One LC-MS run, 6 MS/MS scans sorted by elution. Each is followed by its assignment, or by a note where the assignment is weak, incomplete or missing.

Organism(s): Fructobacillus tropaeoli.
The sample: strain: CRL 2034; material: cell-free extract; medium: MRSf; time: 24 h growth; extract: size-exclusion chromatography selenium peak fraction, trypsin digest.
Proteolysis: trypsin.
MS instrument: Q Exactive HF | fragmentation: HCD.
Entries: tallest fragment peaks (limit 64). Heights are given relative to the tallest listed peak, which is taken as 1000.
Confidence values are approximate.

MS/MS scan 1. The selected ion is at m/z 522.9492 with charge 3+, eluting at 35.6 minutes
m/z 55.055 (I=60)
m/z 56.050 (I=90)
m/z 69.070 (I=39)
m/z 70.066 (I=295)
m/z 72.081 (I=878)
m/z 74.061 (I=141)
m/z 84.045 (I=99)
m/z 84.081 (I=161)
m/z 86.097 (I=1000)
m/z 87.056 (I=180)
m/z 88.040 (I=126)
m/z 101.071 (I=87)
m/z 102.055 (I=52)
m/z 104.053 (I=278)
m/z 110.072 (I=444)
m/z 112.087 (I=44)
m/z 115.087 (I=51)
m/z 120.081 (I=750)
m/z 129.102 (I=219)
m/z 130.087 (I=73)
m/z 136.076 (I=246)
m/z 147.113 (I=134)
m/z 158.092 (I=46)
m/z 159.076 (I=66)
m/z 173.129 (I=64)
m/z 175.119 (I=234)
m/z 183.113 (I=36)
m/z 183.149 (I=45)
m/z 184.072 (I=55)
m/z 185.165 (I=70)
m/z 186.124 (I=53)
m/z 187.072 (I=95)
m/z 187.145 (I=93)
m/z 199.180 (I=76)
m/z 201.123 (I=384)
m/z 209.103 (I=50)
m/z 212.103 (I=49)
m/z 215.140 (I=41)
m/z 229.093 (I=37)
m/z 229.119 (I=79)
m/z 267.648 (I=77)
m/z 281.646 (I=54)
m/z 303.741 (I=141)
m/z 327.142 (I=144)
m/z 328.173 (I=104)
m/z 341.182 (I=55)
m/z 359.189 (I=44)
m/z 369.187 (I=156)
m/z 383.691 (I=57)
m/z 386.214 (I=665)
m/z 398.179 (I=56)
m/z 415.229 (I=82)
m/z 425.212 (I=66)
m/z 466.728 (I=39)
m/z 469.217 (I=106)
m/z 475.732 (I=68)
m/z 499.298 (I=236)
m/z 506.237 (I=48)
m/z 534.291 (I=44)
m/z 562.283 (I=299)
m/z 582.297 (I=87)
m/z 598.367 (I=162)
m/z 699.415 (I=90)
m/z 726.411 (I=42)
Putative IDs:
- NGRPHFGTTVIPNR isolated at M+1 (prob. 0.99)
Fragment matches:
mz,ion
175.119,y(1)
386.214,y(3)
499.298,y(4)
598.367,y(5)
699.415,y(6)
328.173,b(3)
562.283,b(5)
281.646,b(5)^2
383.691,b(7)^2
158.092,y(1)-17
369.187,y(3)-17
425.212,b(8)-18^2
475.732,b(9)-18^2
582.297,b(11)-17^2
87.056,a(1)
534.291,a(5)
159.076,int(GT)
173.129,int(TV-28)
183.113,int(TV-18)
201.123,int(TV)
212.103,int(PN)
359.189,int(GTTV)
70.066,imm(P)
72.081,imm(V)
74.061,imm(T)
86.097,imm(L/I)
110.072,imm(H)
112.087,imm(R-17)
120.081,imm(F)

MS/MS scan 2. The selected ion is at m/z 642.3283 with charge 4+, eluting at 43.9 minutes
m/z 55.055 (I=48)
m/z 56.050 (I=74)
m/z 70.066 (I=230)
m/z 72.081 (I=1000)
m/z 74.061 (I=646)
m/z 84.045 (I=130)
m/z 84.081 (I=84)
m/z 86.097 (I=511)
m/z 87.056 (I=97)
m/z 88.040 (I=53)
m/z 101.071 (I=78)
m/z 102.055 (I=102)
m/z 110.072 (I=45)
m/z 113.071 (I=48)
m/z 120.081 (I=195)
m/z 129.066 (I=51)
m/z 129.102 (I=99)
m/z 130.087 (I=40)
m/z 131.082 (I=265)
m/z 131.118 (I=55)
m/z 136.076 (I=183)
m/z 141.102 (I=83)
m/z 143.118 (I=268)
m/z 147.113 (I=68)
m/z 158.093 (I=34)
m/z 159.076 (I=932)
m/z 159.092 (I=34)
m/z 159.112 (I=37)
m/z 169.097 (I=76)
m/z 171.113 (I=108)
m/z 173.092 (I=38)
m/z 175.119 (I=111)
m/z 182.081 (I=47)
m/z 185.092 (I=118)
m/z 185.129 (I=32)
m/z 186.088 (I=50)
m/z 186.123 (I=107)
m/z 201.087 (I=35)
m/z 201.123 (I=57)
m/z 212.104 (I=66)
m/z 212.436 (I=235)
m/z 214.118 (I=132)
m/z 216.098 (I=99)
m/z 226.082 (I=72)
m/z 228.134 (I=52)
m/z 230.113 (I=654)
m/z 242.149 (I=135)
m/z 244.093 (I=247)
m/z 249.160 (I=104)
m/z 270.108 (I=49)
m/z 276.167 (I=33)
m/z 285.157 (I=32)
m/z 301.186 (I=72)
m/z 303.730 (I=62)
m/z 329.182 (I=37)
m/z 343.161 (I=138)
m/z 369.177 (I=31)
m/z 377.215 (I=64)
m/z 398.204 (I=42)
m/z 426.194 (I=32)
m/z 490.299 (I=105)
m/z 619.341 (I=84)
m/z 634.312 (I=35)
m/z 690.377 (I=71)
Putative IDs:
- TGAVNEVTFRPGDKFEQAEITTR (prob. 0.90)
Fragment matches:
mz,ion
175.119,y(1)
276.167,y(2)
377.215,y(3)
490.299,y(4)
619.341,y(5)
690.377,y(6)
159.076,b(2)
230.113,b(3)
329.182,b(4)
158.093,y(1)-17
212.104,b(3)-18
426.194,b(5)-17
74.061,a(1)
131.082,a(2)
301.186,a(4)
129.066,int(GA)
143.118,int(AV-28)
171.113,int(AV)
173.092,int(AE-28)
186.123,int(VN-28)
201.087,int(AE)
201.123,int(VT)
214.118,int(VN)
216.098,int(NE-28)
226.082,int(NE-18)
228.134,int(GAV)
244.093,int(NE)
270.108,int(PGD)
285.157,int(AVN)
343.161,int(VNE)
398.204,int(PGDK)
70.066,imm(P)
72.081,imm(V)
84.045,imm(E-18)
84.081,imm(K-17)
86.097,imm(L/I)
87.056,imm(N)
88.040,imm(D)
101.071,imm(Q)
102.055,imm(E)
120.081,imm(F)

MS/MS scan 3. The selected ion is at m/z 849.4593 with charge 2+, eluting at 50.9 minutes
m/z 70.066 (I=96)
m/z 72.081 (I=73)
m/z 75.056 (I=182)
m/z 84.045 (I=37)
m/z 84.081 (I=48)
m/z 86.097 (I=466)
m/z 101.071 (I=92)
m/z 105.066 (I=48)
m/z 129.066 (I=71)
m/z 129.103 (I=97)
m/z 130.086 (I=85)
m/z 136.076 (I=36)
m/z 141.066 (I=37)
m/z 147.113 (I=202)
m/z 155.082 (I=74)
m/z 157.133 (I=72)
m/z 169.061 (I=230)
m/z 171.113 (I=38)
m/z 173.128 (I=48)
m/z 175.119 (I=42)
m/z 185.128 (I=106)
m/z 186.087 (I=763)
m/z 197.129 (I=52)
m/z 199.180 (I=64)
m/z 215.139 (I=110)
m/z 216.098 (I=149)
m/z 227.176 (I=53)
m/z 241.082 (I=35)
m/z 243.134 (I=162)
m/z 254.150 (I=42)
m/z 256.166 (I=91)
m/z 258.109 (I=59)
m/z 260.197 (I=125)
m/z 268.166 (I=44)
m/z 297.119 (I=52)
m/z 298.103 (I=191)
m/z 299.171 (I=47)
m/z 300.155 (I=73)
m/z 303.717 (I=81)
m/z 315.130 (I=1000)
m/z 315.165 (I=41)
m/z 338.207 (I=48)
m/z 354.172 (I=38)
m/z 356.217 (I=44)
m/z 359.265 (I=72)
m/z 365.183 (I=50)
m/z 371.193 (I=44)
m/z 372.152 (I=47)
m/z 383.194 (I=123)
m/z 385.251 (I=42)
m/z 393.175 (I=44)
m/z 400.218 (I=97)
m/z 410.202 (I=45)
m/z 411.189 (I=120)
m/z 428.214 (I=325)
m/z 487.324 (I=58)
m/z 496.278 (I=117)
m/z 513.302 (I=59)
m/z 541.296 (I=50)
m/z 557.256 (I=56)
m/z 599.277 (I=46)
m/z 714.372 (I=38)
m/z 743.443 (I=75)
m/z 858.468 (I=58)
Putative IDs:
- GQEILEGLN(deam)GAQQVIK (prob. 0.90)
Fragment matches:
mz,ion
147.113,y(1)
260.197,y(2)
359.265,y(3)
487.324,y(4)
743.443,y(7)
858.468,y(8)
186.087,b(2)
315.130,b(3)
428.214,b(4)
541.296,b(5)
129.103,y(1)-18
130.086,y(1)-17
169.061,b(2)-17
297.119,b(3)-18
298.103,b(3)-17
410.202,b(4)-18
411.189,b(4)-17
400.218,a(4)
513.302,a(5)
129.066,int(GA)
171.113,int(GL)
199.180,int(IL-28)
215.139,int(EI-28)
227.176,int(IL)
243.134,int(EI)
258.109,int(QE)
300.155,int(LEG)
338.207,int(EIL-18)
356.217,int(EIL)
371.193,int(QEI)
372.152,int(N(deam)GAQ)
72.081,imm(V)
84.045,imm(E-18)
84.081,imm(K-17)
86.097,imm(L/I)
101.071,imm(Q)

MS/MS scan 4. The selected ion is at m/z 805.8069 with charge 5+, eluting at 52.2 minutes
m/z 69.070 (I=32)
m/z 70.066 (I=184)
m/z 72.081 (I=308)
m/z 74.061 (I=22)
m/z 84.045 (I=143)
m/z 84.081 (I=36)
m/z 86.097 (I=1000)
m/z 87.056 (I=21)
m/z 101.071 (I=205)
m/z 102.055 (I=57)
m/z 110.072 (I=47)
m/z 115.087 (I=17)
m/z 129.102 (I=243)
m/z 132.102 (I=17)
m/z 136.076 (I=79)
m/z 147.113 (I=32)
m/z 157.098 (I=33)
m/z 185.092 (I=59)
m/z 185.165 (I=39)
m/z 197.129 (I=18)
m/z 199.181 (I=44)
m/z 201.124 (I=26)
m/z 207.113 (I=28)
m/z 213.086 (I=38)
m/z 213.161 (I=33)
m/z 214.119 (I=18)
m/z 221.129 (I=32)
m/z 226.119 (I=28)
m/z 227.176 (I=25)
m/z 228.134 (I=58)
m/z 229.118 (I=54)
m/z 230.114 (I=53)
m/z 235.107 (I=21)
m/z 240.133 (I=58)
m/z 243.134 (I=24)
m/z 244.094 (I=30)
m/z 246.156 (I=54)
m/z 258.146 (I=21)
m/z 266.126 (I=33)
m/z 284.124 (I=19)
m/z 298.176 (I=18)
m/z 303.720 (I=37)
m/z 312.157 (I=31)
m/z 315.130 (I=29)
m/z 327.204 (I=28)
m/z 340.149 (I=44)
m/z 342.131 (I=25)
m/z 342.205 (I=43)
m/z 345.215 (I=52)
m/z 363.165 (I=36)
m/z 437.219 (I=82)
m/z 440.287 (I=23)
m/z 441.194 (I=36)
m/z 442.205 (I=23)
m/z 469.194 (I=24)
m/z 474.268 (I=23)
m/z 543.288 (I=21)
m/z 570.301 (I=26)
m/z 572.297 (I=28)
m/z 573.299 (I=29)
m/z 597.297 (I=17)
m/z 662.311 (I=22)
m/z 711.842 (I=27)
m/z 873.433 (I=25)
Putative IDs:
- HQKPSNEYPQGGVIDIEAPIHASNVQLIDPSTNEPTK isolated at M+1 (prob. 0.55)
Fragment matches:
mz,ion
147.113,y(1)
74.061,y(1)^2
345.215,y(3)
873.433,y(8)
437.219,y(8)^2
266.126,b(2)
662.311,b(12)^2
711.842,b(13)^2
129.102,y(1)-18
327.204,y(3)-18
229.118,y(4)-17^2
157.098,int(GV)
185.092,int(PS)
185.165,int(VI-28)
199.181,int(LI-28)
213.086,int(DP)
213.161,int(VI)
214.119,int(NV)
226.119,int(PQ)
227.176,int(LI)
228.134,int(VQ)
243.134,int(IE)
244.094,int(NE)
342.205,int(IDI)
70.066,imm(P)
72.081,imm(V)
84.045,imm(E-18)
84.081,imm(K-17)
86.097,imm(L/I)
87.056,imm(N)
101.071,imm(Q)
102.055,imm(E)
110.072,imm(H)
136.076,imm(Y)

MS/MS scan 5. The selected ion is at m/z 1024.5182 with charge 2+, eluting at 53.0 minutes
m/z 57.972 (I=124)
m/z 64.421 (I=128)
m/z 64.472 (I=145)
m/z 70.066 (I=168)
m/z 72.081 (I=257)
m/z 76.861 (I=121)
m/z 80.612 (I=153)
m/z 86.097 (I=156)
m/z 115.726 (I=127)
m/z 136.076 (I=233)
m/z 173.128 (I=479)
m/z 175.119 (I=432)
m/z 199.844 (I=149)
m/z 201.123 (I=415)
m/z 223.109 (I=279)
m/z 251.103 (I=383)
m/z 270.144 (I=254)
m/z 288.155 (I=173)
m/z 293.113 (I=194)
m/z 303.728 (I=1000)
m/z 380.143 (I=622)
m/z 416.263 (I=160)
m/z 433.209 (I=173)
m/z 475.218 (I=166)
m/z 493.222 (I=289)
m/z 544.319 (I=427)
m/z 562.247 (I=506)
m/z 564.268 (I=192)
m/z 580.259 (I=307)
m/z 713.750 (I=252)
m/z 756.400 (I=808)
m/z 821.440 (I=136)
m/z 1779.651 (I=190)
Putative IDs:
- TVSYEIAAATAVDPN(deam)QGALR (prob. 0.70)
Fragment matches:
mz,ion
175.119,y(1)
416.263,y(4)
544.319,y(5)
756.400,y(7)
201.123,b(2)
288.155,b(3)
580.259,b(5)
270.144,b(3)-18
433.209,b(4)-18
562.247,b(5)-18
173.128,a(2)
223.109,int(SY-28)
251.103,int(SY)
293.113,int(YE)
380.143,int(SYE)
70.066,imm(P)
72.081,imm(V)
86.097,imm(L/I)
136.076,imm(Y)

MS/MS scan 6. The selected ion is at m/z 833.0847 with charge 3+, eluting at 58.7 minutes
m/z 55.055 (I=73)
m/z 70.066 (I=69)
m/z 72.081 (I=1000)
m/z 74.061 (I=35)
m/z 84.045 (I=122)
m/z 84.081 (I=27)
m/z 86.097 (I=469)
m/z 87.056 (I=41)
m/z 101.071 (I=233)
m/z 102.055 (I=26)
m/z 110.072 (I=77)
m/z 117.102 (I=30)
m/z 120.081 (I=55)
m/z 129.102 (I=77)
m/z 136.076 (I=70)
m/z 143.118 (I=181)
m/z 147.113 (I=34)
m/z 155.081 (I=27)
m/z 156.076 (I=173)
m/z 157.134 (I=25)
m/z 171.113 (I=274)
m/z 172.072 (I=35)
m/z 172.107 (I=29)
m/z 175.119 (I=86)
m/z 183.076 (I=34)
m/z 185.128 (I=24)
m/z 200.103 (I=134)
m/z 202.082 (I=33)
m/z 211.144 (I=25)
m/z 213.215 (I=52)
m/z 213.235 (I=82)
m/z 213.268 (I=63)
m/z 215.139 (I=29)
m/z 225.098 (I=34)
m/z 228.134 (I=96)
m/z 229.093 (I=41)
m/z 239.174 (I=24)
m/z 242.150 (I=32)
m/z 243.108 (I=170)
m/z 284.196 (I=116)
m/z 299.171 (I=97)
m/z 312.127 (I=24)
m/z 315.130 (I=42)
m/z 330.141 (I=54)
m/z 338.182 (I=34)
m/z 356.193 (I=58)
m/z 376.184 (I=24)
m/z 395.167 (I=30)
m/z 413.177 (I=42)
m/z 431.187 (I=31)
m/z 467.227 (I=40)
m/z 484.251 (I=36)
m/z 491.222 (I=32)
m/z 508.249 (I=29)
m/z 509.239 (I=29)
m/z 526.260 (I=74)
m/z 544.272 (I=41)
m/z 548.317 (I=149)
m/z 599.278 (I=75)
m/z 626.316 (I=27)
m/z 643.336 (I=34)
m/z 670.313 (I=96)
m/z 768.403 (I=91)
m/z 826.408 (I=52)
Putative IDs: unassigned